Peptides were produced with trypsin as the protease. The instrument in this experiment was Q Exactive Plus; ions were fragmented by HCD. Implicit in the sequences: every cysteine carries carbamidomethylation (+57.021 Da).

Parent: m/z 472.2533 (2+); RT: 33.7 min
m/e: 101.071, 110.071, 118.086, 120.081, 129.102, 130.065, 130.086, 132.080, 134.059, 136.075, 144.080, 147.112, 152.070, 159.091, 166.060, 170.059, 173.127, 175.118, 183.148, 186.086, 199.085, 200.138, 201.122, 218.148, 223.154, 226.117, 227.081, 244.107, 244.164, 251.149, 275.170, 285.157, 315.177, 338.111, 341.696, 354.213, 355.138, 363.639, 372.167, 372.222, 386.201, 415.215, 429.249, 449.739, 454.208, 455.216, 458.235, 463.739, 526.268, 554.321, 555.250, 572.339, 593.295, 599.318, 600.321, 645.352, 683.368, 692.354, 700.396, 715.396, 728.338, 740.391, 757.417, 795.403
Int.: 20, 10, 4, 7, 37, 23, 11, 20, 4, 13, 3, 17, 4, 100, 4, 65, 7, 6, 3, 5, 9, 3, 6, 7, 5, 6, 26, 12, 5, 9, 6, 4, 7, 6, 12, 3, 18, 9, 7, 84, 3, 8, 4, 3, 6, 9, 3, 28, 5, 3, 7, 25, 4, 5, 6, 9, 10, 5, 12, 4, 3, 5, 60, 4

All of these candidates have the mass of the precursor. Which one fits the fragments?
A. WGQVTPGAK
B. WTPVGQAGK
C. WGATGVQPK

Answer: A
The matched b and y ions number 9 for A, 3 for B and 6 for C.

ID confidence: 99%
Annotated peaks:
| m/z | ion |
|---|---|
| 147.112 | y1 |
| 218.148 | y2 |
| 275.170 | y3 |
| 372.222 | y4 |
| 572.339 | y6 |
| 700.396 | y7 |
| 757.417 | y8 |
| 244.107 | b2 |
| 372.167 | b3 |
| 129.102 | y1-18 |
| 130.086 | y1-17 |
| 200.138 | y2-18 |
| 201.122 | y2-17 |
| 354.213 | y4-18 |
| 683.368 | y7-17 |
| 341.696 | y7-18^2 |
| 740.391 | y8-17 |
| 355.138 | b3-17 |
| 454.208 | b4-17 |
| 555.250 | b5-17 |
| 463.739 | p-17^2 |
| 186.086 | int(GQ) |
| 226.117 | int(PGA) |
| 285.157 | int(GQV) |
| 386.201 | int(GQVT) |
| 101.071 | immonium Q |
| 159.091 | immonium W |